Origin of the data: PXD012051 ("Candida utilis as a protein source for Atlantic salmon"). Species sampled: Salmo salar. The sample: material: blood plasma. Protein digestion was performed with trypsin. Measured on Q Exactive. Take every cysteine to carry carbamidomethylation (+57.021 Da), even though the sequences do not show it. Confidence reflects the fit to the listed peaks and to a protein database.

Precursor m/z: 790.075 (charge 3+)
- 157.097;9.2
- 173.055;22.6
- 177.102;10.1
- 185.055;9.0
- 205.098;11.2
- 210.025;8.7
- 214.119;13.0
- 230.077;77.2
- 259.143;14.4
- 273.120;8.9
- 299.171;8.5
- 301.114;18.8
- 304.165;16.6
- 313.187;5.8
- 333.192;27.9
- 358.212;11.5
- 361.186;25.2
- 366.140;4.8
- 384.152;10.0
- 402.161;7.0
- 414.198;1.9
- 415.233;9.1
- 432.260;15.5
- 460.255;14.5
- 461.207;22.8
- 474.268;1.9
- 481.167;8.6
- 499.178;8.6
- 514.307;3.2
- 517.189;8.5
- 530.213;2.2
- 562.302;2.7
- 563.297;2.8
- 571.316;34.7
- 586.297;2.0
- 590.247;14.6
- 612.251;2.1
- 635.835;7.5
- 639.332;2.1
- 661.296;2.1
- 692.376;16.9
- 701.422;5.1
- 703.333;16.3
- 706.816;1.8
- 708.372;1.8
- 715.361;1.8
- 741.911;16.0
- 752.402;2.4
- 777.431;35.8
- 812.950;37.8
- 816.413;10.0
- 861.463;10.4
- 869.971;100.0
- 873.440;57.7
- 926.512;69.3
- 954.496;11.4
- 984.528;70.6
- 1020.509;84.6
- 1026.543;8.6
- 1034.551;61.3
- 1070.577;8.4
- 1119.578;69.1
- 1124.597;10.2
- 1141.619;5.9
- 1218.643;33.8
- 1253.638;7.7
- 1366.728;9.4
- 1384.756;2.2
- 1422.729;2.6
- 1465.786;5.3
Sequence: DGGATDINAAVLEGIAMLNRNPR (confident, 99%)
PTMs: none
Formula: C98H166N32O34S
Calculated mass: 2367.1965 Da
Matched intensity: 49%
Bonds covered: 12 of 22
Protein match: Inter-alpha-trypsin inhibitor heavy chain H3 isoform X1 (LOC106583443, A0A1S3P657)
Organism: Salmo salar
Stretches of unproven order: D1-G2, G14-R23
Explained peaks: 1141.619 -> y10+, 571.316 -> y10++, 635.835 -> y11++, 692.376 -> y12++, 741.911 -> y13++, 777.431 -> y14++, 812.950 -> y15++, 869.971 -> y16++, 926.512 -> y17++, 1034.551 -> y19++, 173.055 -> b2+, 230.077 -> b3+, 301.114 -> b4+, 402.161 -> b5+, 517.189 -> b6+, 639.332 -> y5-NH3+, 954.496 -> y8-NH3+, 1124.597 -> y10-NH3+, 1253.638 -> y11-NH3+, 1366.728 -> y12-NH3+, 1465.786 -> y13-NH3+, 861.463 -> y16-NH3++, 384.152 -> b5-H2O+, 499.178 -> b6-H2O+, 273.120 -> a4+, 299.171 -> int INA, 414.198 -> int DINA
Apparently also in the isolation window: GVGFVVFGLIEGNDR (2+), giving 157.097 -> b2+, 214.119 -> b3+, 361.186 -> b4+, 460.255 -> b5+, 461.207 -> y4+, 590.247 -> y5+, 703.333 -> y6+, 873.440 -> y8+, 1020.509 -> y9+, 1119.578 -> y10+, 1218.643 -> y11+, 1422.729 -> y13+